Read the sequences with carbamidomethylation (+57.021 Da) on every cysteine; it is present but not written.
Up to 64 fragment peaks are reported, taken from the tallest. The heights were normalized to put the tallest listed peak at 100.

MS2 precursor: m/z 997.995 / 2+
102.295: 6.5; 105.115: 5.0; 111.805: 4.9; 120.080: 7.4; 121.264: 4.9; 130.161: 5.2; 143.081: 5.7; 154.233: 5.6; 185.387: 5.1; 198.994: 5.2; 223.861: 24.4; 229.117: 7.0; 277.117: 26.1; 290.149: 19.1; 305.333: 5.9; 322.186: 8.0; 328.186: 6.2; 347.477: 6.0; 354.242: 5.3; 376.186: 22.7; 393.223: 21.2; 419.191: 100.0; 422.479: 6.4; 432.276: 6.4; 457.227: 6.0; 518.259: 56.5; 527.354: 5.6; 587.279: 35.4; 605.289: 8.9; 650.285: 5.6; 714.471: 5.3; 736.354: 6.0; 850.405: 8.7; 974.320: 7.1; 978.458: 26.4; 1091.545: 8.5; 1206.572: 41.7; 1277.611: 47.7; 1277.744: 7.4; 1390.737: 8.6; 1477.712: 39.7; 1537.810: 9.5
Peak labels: 120.080 -> imm F | 143.081 -> b1 | 229.117 -> EV internal | 277.117 -> FE internal | 290.149 -> b2 | 322.186 -> y2 | 376.186 -> FEV internal | 393.223 -> y3 | 419.191 -> b3 | 518.259 -> b4 | 587.279 -> b5-18 | 605.289 -> b5 | 736.354 -> y6 | 850.405 -> y7 | 978.458 -> y8 | 1091.545 -> y9 | 1206.572 -> y10 | 1277.611 -> y11 | 1477.712 -> y13
Best match: (carb)-VFEVSLADLQNDEVAFR
Reliability: 99%
Lower-ranked matches: -
Modifications: carbamylation on the N-terminus; Formula: C88H135N23O30; Bonds covered: 13 of 16; Protein's organism: Homo sapiens; Neutral mass: 1993.975 Da

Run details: Origin (species): Homo sapiens. The sample: material: cells; strain: 143B.TK- and its rho0 derivative (mixed); method: SILAC labelling, Q Exactive; silac mix: rho0 cells versus parental 143B.TK- cells; fraction: pH 3. Digested with trypsin. Fragmentation type: HCD.